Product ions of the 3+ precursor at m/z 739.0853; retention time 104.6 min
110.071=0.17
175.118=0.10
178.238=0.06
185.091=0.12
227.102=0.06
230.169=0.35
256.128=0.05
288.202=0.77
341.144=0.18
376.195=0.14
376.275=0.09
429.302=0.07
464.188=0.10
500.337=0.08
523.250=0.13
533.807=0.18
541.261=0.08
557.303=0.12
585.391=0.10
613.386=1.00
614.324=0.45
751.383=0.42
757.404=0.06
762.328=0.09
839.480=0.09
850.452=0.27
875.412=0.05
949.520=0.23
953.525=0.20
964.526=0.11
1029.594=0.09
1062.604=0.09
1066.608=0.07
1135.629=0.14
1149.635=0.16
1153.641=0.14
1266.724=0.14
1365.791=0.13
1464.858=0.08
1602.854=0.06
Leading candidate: [+42.0106]-AAAK[+229.1629]PENLSLVVHGPGDLR
Match confidence: very high
Alternatives: none found
Mods: acetylation on the N-terminus and a TMT 6/10/11-plex tag on K4; Formula: C95[13C]4H164N27[15N]O29; Theoretical neutral mass: 2214.2324 Da; Error: +0.8 ppm; Intensity explained: 90%; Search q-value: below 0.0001; Protein match: Sorbitol dehydrogenase (SORD, A0ABI8A7R5); Protein positions: 2-20; Protein's organism: Felis catus; Measured neutral mass: 2214.234 Da
What each peak is:
y1	175.118
y2	288.202
y5	557.303
y6	614.324
y7	751.383
y7 2+	376.195
y8	850.452
y9	949.520
y10	1062.604
y11	1149.635
y15	1602.854
b2	185.091
b3	256.128
b4	613.386
b6	839.480
b7	953.525
b8	1066.608
b8 2+	533.807
b9	1153.641
b10	1266.724
b11	1365.791
b12	1464.858
b17 2+	964.526
b9-H2O	1135.629
a4	585.391
internal-PE	227.102
internal-PEN	341.144
internal-AK[+229.1629]	429.302
internal-AAK[+229.1629]	500.337
internal-PENLS	541.261
imm H	110.071
intact tag	230.169

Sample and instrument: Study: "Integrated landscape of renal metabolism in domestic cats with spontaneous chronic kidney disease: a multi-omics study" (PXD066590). Origin (species): Felis catus. The digest was prepared with trypsin. Instrument: Orbitrap Fusion Lumos.